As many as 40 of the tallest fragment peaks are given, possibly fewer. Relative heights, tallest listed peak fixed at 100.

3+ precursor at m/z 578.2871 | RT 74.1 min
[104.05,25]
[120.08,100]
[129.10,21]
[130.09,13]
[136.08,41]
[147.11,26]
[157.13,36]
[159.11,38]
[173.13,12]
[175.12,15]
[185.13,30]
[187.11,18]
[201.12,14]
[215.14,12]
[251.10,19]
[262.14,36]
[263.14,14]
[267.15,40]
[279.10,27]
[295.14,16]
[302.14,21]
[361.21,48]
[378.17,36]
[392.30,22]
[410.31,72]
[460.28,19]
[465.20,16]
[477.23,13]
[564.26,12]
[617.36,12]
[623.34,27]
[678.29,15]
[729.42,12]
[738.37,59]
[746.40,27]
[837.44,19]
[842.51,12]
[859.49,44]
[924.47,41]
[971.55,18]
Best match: MSNYSLLSVDYVVDK
Est. probability: 0.99
Modifications: none
Chemical formula: C77H121N17O26S
Precursor mass error: +0.3 ppm
Cleavages seen: 8 of 14
Protein: Sulfotransferase 2A1 (SULT2A1, Q06520)
Species: Homo sapiens
Neutral mass: 1731.839 Da
Interpreted peaks: 104.05 imm M, 129.10 y1-H2O, 130.09 y1-NH3, 136.08 imm Y, 147.11 y1, 262.14 y2, 302.14 int(SVD), 361.21 y3, 378.17 int(VDY), 460.28 y4, 465.20 int(SVDY), 477.23 int(VDYV), 623.34 y5, 678.29 b6-H2O, 738.37 y6, 837.44 y7, 924.47 y8

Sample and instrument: Taxonomy: Homo sapiens. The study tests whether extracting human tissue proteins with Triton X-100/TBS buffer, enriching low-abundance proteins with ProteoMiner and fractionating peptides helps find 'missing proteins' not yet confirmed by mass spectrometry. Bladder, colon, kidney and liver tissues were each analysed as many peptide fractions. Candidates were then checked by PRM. Recorded for this sample: material: liver tissue; method: LC-MS/MS, Q Exactive HF. Peptides were produced with trypsin as the protease. The fragmentation method was HCD.